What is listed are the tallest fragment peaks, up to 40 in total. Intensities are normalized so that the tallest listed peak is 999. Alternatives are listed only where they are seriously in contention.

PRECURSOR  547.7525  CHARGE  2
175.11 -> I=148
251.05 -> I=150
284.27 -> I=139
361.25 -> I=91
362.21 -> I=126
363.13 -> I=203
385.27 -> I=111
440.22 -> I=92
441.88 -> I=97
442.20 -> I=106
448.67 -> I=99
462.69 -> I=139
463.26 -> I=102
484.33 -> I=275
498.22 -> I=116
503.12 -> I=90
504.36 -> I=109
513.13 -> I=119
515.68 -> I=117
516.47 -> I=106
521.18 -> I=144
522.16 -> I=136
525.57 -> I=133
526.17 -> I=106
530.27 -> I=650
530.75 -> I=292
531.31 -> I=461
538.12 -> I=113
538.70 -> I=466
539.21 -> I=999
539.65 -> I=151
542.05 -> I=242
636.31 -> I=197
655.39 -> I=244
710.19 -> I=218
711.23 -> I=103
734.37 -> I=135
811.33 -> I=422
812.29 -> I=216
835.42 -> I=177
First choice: LGITGDEM[Oxidation]DK
Chance of being right: 99%
Modifications: oxidation on M8; Chemical formula: C44H75N11O19S; Theoretical neutral mass: 1093.4961 Da; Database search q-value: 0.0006; Protein match: Nucleoside-diphosphate kinase (AB1Y20_013853, A0AB34IGK2); Residues: 340-349; Precursor neutral mass: 1093.490 Da
Fragment assignments: 284.27 b(3), 385.27 b(4), 442.20 b(5), 462.69 y(8)(2+), 521.18 y(4)-17, 538.12 y(4), 539.21 parent-18(2+), 710.19 y(6), 711.23 y(6) iso1, 811.33 y(7), 812.29 y(7) iso1

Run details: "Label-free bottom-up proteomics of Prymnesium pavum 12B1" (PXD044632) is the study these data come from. Source species: Prymnesium parvum. Protein digestion was performed with trypsin. MS/MS on Orbitrap Fusion, fragmentation by CID. The fragment scans are low resolution (about ±0.5 m/z).